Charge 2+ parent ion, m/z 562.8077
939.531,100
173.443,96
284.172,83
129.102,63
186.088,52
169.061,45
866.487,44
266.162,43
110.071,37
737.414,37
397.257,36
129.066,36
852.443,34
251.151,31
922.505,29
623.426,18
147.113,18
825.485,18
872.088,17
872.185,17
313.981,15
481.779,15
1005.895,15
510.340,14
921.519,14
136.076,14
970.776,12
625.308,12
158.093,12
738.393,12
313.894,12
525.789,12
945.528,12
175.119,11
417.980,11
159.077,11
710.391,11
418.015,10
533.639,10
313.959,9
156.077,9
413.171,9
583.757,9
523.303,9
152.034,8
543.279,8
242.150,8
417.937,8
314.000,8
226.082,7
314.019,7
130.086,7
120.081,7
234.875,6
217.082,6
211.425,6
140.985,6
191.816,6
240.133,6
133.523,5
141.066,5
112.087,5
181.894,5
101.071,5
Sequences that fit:
- GQNSDLLIHK | 99%
Molecular formula: C48H81N15O16 | Calculated monoisotopic mass: 1123.5986 Da | Explained intensity: 48% | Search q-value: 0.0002 | Observed mass: 1123.601 Da | Order not shown by the fragments: G1-Q2, S4-D5
Assignments:
m/z 101.071: Imm-Q
m/z 110.071: Imm-H
m/z 129.102: y1-H2O
m/z 130.086: y1-NH3
m/z 147.113: y1
m/z 158.093: a2
m/z 169.061: b2-NH3
m/z 186.088: b2
m/z 266.162: y2-H2O
m/z 284.172: y2
m/z 397.257: y3
m/z 510.340: y4
m/z 525.789: y9-NH3++
m/z 623.426: y5
m/z 825.485: y7
m/z 921.519: y8-H2O
m/z 922.505: y8-NH3
m/z 939.531: y8

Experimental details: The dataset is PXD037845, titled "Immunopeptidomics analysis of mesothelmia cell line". Source organism: Homo sapiens. The peptides were measured without protease digestion. Mass spectrometer used: Orbitrap Fusion.